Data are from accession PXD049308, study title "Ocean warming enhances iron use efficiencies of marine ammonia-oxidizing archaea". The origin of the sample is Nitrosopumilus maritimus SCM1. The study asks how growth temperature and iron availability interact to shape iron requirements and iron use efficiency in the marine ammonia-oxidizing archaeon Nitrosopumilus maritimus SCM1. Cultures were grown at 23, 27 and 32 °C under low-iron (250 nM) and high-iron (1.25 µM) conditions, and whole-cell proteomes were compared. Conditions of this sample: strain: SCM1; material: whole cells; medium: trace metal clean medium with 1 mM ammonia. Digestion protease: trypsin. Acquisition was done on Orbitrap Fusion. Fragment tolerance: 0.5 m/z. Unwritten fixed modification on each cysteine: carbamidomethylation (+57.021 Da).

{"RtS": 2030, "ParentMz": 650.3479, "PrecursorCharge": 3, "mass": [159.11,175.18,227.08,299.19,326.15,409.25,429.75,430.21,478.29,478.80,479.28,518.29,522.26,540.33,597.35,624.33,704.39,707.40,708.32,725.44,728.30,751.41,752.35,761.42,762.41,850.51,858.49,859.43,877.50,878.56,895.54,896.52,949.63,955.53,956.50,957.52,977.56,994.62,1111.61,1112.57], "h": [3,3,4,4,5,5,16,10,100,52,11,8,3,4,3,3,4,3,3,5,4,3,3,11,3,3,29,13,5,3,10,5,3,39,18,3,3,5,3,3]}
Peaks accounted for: 175.18: y1 +R, 518.29: y5, 704.39: y6 +W, 761.42: y7 +G, 858.49: y8 +P, 429.75: y8++, 955.53: y9 +P, 478.29: y9++, 1111.61: y11 +GV, 299.19: b3 +LGQ, 624.33: b6 +PEV, 725.44: b7 +T, 895.54: b9 +IG, 994.62: b10 +V, 877.50: b9-H2O, 977.56: b10-NH3, 159.11: Imm-W, 762.41: y7 isotope, 859.43: y8 isotope, 878.56: b9-H2O isotope, 896.52: b9 isotope, 956.50: y9 isotope, 1112.57: y11 isotope
Proposed peptide: LGQPEVTIGVPPGWGGTQR
Confidence: 99%
Next best: none in contention
PTMs: none; Molecular formula: C87H137N25O26; Calculated monoisotopic mass: 1948.0167 Da; Matched intensity: 71%; Bond coverage: 11 of 18; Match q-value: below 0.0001; Taxon: Nitrosopumilus maritimus; Precursor neutral mass: 1948.022 Da; Residues whose order the peaks leave open: L1-Q3, P4-V6, G15-Q18